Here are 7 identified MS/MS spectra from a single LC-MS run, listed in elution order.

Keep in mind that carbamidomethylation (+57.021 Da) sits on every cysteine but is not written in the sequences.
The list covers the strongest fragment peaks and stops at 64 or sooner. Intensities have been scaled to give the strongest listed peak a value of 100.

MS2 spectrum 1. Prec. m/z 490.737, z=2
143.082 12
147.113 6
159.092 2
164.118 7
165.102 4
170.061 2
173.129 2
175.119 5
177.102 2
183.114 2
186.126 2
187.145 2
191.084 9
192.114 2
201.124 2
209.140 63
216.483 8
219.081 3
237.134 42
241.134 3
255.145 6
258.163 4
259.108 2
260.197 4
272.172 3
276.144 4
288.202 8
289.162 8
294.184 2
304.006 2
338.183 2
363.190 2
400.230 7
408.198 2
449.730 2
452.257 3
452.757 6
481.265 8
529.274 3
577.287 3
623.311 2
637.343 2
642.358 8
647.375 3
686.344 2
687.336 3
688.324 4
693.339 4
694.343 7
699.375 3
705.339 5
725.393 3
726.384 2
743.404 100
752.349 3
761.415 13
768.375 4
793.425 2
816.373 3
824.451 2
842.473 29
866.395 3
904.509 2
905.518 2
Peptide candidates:
#1 FQQSDDLK [0.90]
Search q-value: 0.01
From protein: Prolyl 3-hydroxylase OGFOD1 (OGFOD1, Q3MI03)
Protein positions: 98-105
Peaks accounted for:
143.082 12 unknown
147.113 6 y1
159.092 2 unknown
164.118 7 unknown
165.102 4 unknown
170.061 2 unknown
173.129 2 unknown
175.119 5 unknown
177.102 2 unknown
183.114 2 unknown
186.126 2 unknown
187.145 2 unknown
191.084 9 unknown
192.114 2 unknown
201.124 2 unknown
209.140 63 unknown
216.483 8 unknown
219.081 3 unknown
237.134 42 unknown
241.134 3 unknown
255.145 6 unknown
258.163 4 unknown
259.108 2 b2-NH3
260.197 4 y2
272.172 3 unknown
276.144 4 unknown
288.202 8 unknown
289.162 8 unknown
294.184 2 unknown
304.006 2 unknown
338.183 2 unknown
363.190 2 unknown
400.230 7 unknown
408.198 2 y7-H2O++
449.730 2 unknown
452.257 3 unknown
452.757 6 unknown
481.265 8 unknown
529.274 3 unknown
577.287 3 y5
623.311 2 unknown
637.343 2 unknown
642.358 8 unknown
647.375 3 unknown
686.344 2 unknown
687.336 3 y6-H2O
688.324 4 y6-NH3
693.339 4 unknown
694.343 7 unknown
699.375 3 unknown
705.339 5 y6
725.393 3 unknown
726.384 2 unknown
743.404 100 unknown
752.349 3 unknown
761.415 13 unknown
768.375 4 unknown
793.425 2 unknown
816.373 3 y7-NH3
824.451 2 unknown
842.473 29 unknown
866.395 3 unknown
904.509 2 unknown
905.518 2 unknown
Probably mixed in: HVTLEQPR (2+), giving y1 175.12, b2 237.13, y2 272.17, b3 338.18, y3 400.23, y4 529.27, y5 642.36, y6 743.40, y7 842.47

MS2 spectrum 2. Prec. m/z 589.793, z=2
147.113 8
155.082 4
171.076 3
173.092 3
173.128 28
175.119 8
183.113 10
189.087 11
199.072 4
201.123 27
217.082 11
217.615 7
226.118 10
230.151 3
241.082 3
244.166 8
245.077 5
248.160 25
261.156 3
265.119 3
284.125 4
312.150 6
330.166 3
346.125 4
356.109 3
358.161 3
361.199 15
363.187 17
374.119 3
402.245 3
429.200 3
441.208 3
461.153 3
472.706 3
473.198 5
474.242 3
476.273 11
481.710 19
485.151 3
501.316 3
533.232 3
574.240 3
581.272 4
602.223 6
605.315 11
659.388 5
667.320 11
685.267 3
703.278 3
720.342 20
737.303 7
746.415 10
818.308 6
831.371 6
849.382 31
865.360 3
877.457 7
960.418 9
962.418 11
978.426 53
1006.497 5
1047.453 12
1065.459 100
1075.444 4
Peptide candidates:
#1 ATEMSSAVVQR [0.90]
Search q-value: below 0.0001
From protein: Formin-binding protein 4 (FNBP4, F1MD78)
Protein positions: 796-806
Peaks accounted for:
147.113 8 unknown
155.082 4 b2-H2O
171.076 3 unknown
173.092 3 b2
173.128 28 unknown
175.119 8 y1
183.113 10 unknown
189.087 11 unknown
199.072 4 unknown
201.123 27 unknown
217.082 11 unknown
217.615 7 unknown
226.118 10 unknown
230.151 3 unknown
241.082 3 unknown
244.166 8 unknown
245.077 5 unknown
248.160 25 unknown
261.156 3 unknown
265.119 3 unknown
284.125 4 b3-H2O
312.150 6 unknown
330.166 3 unknown
346.125 4 unknown
356.109 3 unknown
358.161 3 unknown
361.199 15 unknown
363.187 17 unknown
374.119 3 unknown
402.245 3 y3
429.200 3 unknown
441.208 3 unknown
461.153 3 unknown
472.706 3 unknown
473.198 5 unknown
474.242 3 unknown
476.273 11 unknown
481.710 19 unknown
485.151 3 unknown
501.316 3 y4
533.232 3 unknown
574.240 3 unknown
581.272 4 unknown
602.223 6 unknown
605.315 11 unknown
659.388 5 y6
667.320 11 unknown
685.267 3 unknown
703.278 3 unknown
720.342 20 unknown
737.303 7 unknown
746.415 10 y7
818.308 6 unknown
831.371 6 unknown
849.382 31 unknown
865.360 3 unknown
877.457 7 y8
960.418 9 unknown
962.418 11 unknown
978.426 53 unknown
1006.497 5 y9
1047.453 12 unknown
1065.459 100 unknown
1075.444 4 unknown
Probably mixed in: ISEEDELDTK (2+), giving y1 147.11, b2 201.12, y2 248.16, b3 330.17, y3 363.19, y4 476.27, b5 574.24, y5 605.32, b6 703.28, y6 720.34, y7 849.38, y8 978.43, y9 1065.46

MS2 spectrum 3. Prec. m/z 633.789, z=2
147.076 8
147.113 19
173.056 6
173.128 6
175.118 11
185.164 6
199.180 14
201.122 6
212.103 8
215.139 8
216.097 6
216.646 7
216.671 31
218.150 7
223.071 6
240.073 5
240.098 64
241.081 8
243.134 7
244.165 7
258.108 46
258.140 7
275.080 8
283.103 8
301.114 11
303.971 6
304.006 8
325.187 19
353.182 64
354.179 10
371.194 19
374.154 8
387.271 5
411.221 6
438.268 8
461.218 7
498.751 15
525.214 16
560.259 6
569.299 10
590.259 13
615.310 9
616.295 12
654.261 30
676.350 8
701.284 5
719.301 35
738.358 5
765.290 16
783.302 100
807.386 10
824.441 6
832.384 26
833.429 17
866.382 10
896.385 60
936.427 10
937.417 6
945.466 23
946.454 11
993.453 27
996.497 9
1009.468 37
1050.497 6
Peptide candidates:
#1 EQLIEECM[Oxidation]AK [0.99]
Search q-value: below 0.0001
From protein: Large ribosomal subunit protein mL64 (GADD45GIP1, A1A4P4)
Protein positions: 118-127
Peaks accounted for:
147.076 8 unknown
147.113 19 y1
173.056 6 unknown
173.128 6 unknown
175.118 11 unknown
185.164 6 unknown
199.180 14 unknown
201.122 6 y2-NH3
212.103 8 unknown
215.139 8 internal IE-CO
216.097 6 unknown
216.646 7 unknown
216.671 31 unknown
218.150 7 y2
223.071 6 unknown
240.073 5 unknown
240.098 64 b2-H2O
241.081 8 b2-NH3
243.134 7 internal IE
244.165 7 unknown
258.108 46 b2
258.140 7 unknown
275.080 8 unknown
283.103 8 unknown
301.114 11 unknown
303.971 6 unknown
304.006 8 unknown
325.187 19 unknown
353.182 64 b3-H2O
354.179 10 unknown
371.194 19 b3
374.154 8 unknown
387.271 5 unknown
411.221 6 unknown
438.268 8 unknown
461.218 7 y4-CH4SO
498.751 15 unknown
525.214 16 y4
560.259 6 y9-H2O++
569.299 10 unknown
590.259 13 y5-CH4SO
615.310 9 unknown
616.295 12 unknown
654.261 30 y5
676.350 8 unknown
701.284 5 unknown
719.301 35 y6-CH4SO
738.358 5 unknown
765.290 16 y6-H2O
783.302 100 y6
807.386 10 unknown
824.441 6 unknown
832.384 26 y7-CH4SO
833.429 17 unknown
866.382 10 unknown
896.385 60 y7
936.427 10 unknown
937.417 6 unknown
945.466 23 y8-CH4SO
946.454 11 unknown
993.453 27 unknown
996.497 9 unknown
1009.468 37 y8
1050.497 6 unknown

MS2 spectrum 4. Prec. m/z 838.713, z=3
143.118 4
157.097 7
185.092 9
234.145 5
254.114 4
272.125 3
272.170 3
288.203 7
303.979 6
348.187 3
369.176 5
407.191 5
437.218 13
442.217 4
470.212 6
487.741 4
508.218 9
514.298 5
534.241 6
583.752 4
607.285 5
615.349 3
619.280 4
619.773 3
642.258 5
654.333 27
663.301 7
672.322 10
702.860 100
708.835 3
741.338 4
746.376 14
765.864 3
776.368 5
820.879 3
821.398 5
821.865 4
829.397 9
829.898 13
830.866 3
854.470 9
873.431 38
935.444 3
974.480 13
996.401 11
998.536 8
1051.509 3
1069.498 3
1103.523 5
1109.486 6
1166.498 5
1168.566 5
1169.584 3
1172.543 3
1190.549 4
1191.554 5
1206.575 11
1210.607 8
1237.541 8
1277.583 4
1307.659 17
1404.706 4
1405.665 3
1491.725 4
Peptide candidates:
#1 AVTDGHENGDLGASSETPLEDNASK [0.99]
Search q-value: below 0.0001
From protein: Golgi-associated PDZ and coiled-coil motif-containing protein (GOPC, A0AAA9SHT3)
Protein positions: 418-442
Peaks accounted for:
143.118 4 a2
157.097 7 unknown
185.092 9 unknown
234.145 5 y2
254.114 4 unknown
272.125 3 unknown
272.170 3 unknown
288.203 7 unknown
303.979 6 unknown
348.187 3 unknown
369.176 5 b4-H2O
407.191 5 unknown
437.218 13 y8++
442.217 4 unknown
470.212 6 unknown
487.741 4 y9++
508.218 9 unknown
514.298 5 unknown
534.241 6 unknown
583.752 4 b12++
607.285 5 unknown
615.349 3 unknown
619.280 4 b13++
619.773 3 unknown
642.258 5 unknown
654.333 27 unknown
663.301 7 y6
672.322 10 unknown
702.860 100 unknown
708.835 3 unknown
741.338 4 unknown
746.376 14 unknown
765.864 3 unknown
776.368 5 y7
820.879 3 unknown
821.398 5 unknown
821.865 4 unknown
829.397 9 unknown
829.898 13 unknown
830.866 3 unknown
854.470 9 unknown
873.431 38 y8
935.444 3 unknown
974.480 13 y9
996.401 11 b10
998.536 8 unknown
1051.509 3 unknown
1069.498 3 unknown
1103.523 5 y10
1109.486 6 b11
1166.498 5 b12
1168.566 5 unknown
1169.584 3 unknown
1172.543 3 y11-H2O
1190.549 4 y11
1191.554 5 y11 isotope
1206.575 11 unknown
1210.607 8 unknown
1237.541 8 b13
1277.583 4 y12
1307.659 17 unknown
1404.706 4 unknown
1405.665 3 y14
1491.725 4 unknown
Probably mixed in: SPSPPPDGSPAATPEIR (2+), giving b2 185.09, b3 272.13, y2 288.20, y4 514.30, y5 615.35, y8 854.47, y12 1210.61, y13 1307.66, y14 1404.71

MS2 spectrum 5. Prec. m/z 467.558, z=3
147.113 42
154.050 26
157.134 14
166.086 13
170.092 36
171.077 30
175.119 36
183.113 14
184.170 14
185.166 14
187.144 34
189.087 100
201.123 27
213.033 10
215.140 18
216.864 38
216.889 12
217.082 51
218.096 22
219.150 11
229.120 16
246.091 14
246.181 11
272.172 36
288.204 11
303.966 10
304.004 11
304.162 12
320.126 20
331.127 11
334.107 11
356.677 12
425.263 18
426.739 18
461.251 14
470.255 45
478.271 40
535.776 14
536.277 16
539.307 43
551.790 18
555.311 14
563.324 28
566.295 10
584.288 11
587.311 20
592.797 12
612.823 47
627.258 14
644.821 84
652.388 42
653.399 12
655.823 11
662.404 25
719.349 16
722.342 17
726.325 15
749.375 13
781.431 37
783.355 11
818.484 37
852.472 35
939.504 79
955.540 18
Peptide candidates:
#1 SENMSAEINHLR [0.99]
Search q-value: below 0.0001
From protein: Guanylate binding protein family member 6 (LOC513659, F1N1I1)
Protein positions: 568-579
Peaks accounted for:
147.113 42 unknown
154.050 26 unknown
157.134 14 unknown
166.086 13 unknown
170.092 36 unknown
171.077 30 unknown
175.119 36 y1
183.113 14 unknown
184.170 14 unknown
185.166 14 unknown
187.144 34 unknown
189.087 100 a2
201.123 27 unknown
213.033 10 unknown
215.140 18 unknown
216.864 38 unknown
216.889 12 unknown
217.082 51 b2
218.096 22 unknown
219.150 11 unknown
229.120 16 unknown
246.091 14 unknown
246.181 11 unknown
272.172 36 unknown
288.204 11 y2
303.966 10 unknown
304.004 11 unknown
304.162 12 unknown
320.126 20 unknown
331.127 11 b3
334.107 11 unknown
356.677 12 unknown
425.263 18 y3
426.739 18 y7++
461.251 14 y8-H2O++
470.255 45 y8++
478.271 40 unknown
535.776 14 y9++
536.277 16 y9++ isotope
539.307 43 y4
551.790 18 unknown
555.311 14 unknown
563.324 28 unknown
566.295 10 unknown
584.288 11 y10-NH3++
587.311 20 unknown
592.797 12 y10++
612.823 47 unknown
627.258 14 unknown
644.821 84 unknown
652.388 42 y5
653.399 12 unknown
655.823 11 unknown
662.404 25 unknown
719.349 16 unknown
722.342 17 unknown
726.325 15 unknown
749.375 13 unknown
781.431 37 y6
783.355 11 unknown
818.484 37 unknown
852.472 35 y7
939.504 79 y8
955.540 18 unknown

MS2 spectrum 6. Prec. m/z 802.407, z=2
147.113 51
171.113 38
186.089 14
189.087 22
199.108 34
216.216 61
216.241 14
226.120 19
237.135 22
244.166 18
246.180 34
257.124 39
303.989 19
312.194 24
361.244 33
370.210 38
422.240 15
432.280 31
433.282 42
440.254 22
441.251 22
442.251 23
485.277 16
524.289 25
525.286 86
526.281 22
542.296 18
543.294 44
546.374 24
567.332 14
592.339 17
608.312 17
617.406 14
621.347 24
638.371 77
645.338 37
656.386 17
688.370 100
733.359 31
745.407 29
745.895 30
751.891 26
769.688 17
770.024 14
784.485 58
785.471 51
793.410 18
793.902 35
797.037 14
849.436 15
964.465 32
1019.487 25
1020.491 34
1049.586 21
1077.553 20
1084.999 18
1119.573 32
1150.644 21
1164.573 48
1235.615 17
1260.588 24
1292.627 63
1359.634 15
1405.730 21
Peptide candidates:
#1 TPLGASLDEQSGSTLK [0.90]
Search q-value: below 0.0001
From protein: ITPR interacting domain containing 2 (ITPRID2, A0A3Q1LNI4)
Protein positions: 88-103
Peaks accounted for:
147.113 51 y1
171.113 38 a2
186.089 14 unknown
189.087 22 unknown
199.108 34 b2
216.216 61 unknown
216.241 14 unknown
226.120 19 unknown
237.135 22 unknown
244.166 18 unknown
246.180 34 unknown
257.124 39 unknown
303.989 19 unknown
312.194 24 b3
361.244 33 y3
370.210 38 unknown
422.240 15 b5-H2O
432.280 31 unknown
433.282 42 unknown
440.254 22 b5
441.251 22 unknown
442.251 23 unknown
485.277 16 unknown
524.289 25 unknown
525.286 86 unknown
526.281 22 unknown
542.296 18 unknown
543.294 44 unknown
546.374 24 unknown
567.332 14 unknown
592.339 17 y6
608.312 17 unknown
617.406 14 unknown
621.347 24 unknown
638.371 77 unknown
645.338 37 unknown
656.386 17 unknown
688.370 100 unknown
733.359 31 unknown
745.407 29 unknown
745.895 30 unknown
751.891 26 y15++
769.688 17 unknown
770.024 14 unknown
784.485 58 unknown
785.471 51 unknown
793.410 18 precursor-H2O++
793.902 35 precursor-NH3++
797.037 14 unknown
849.436 15 y8
964.465 32 y9
1019.487 25 unknown
1020.491 34 unknown
1049.586 21 unknown
1077.553 20 y10
1084.999 18 unknown
1119.573 32 unknown
1150.644 21 unknown
1164.573 48 y11
1235.615 17 y12
1260.588 24 unknown
1292.627 63 y13
1359.634 15 unknown
1405.730 21 y14

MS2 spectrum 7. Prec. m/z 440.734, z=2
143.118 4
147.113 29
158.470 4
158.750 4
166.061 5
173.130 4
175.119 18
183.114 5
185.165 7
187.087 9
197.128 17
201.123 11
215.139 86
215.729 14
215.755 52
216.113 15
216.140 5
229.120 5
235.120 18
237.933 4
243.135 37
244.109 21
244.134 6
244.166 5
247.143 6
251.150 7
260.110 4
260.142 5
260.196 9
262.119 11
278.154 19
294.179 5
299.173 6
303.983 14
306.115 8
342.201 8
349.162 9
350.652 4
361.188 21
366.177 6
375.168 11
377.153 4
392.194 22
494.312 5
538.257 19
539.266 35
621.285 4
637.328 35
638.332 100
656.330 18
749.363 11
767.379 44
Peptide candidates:
#1 LEVFNMK [0.99]
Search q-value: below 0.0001
From protein: Golgi reassembly stacking protein 1 (GORASP1, A0A3Q1M072)
Protein positions: 133-139
Peaks accounted for:
143.118 4 unknown
147.113 29 y1
158.470 4 unknown
158.750 4 unknown
166.061 5 unknown
173.130 4 unknown
175.119 18 unknown
183.114 5 unknown
185.165 7 unknown
187.087 9 unknown
197.128 17 unknown
201.123 11 internal EV-CO
215.139 86 a2
215.729 14 unknown
215.755 52 unknown
216.113 15 unknown
216.140 5 unknown
229.120 5 internal EV
235.120 18 unknown
237.933 4 unknown
243.135 37 b2
244.109 21 unknown
244.134 6 unknown
244.166 5 unknown
247.143 6 internal VF
251.150 7 unknown
260.110 4 unknown
260.142 5 y2-H2O
260.196 9 unknown
262.119 11 internal FN
278.154 19 y2
294.179 5 unknown
299.173 6 unknown
303.983 14 unknown
306.115 8 unknown
342.201 8 b3
349.162 9 unknown
350.652 4 unknown
361.188 21 internal VFN
366.177 6 unknown
375.168 11 y3-NH3
377.153 4 unknown
392.194 22 y3
494.312 5 unknown
538.257 19 unknown
539.266 35 y4
621.285 4 unknown
637.328 35 unknown
638.332 100 y5
656.330 18 unknown
749.363 11 y6-H2O
767.379 44 y6

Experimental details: Organism of origin: Bos taurus. Recorded for this sample: material: testes parenchyma. Protease used: trypsin. Spectra were acquired by HCD fragmentation; the instrument was Q Exactive.